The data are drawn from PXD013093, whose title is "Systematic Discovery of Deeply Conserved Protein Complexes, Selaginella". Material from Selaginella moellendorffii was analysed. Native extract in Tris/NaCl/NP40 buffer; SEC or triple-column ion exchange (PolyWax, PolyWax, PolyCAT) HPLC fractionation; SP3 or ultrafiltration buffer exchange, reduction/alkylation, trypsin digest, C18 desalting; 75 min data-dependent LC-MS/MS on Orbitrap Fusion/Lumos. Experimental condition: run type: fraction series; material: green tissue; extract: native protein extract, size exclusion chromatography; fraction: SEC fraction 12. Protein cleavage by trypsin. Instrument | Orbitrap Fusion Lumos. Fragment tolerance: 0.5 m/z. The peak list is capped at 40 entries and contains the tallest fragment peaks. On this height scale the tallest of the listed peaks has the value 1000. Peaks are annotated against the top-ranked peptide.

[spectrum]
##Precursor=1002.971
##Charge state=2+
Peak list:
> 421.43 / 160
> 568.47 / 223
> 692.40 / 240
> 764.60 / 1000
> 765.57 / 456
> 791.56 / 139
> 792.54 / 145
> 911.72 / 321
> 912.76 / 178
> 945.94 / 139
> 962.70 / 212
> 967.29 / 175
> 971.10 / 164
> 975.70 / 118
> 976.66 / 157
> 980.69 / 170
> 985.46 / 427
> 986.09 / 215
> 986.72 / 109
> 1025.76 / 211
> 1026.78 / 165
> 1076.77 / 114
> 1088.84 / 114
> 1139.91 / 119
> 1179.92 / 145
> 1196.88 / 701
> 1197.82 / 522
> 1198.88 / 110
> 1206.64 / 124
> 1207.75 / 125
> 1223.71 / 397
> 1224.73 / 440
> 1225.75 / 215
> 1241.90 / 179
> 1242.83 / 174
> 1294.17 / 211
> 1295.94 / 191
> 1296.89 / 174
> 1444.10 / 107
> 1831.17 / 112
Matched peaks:
  421.43 y3 +FVR
  568.47 y4 +F
  764.60 y6 +PV
  911.72 y7 +F
  1025.76 y8 +N
  1139.91 y9 +N
  1196.88 y10 +G
  1295.94 y11 +V
  980.69 b9
  692.40 b6-H2O
  791.56 b7-H2O
  792.54 b7-NH3
  962.70 b9-H2O
  1223.71 b11-H2O
  1224.73 b11-NH3
  765.57 y6 iso1
  912.76 y7 iso1
  1026.78 y8 iso1
  1197.82 y10 iso1
  1225.75 b11-NH3 iso1
  1296.89 y11 iso1
Plausible peptides:
1. EGNFDM(ox)VGNNFPVFFVR - 0.99
Modified residues: oxidation on M6
Calculated mass: 2003.9200 Da
Backbone bonds with an ion: 8 of 16
Observed mass: 2003.927 Da
Residues the ladder does not order: E1-M6, P12-V13, F15-R17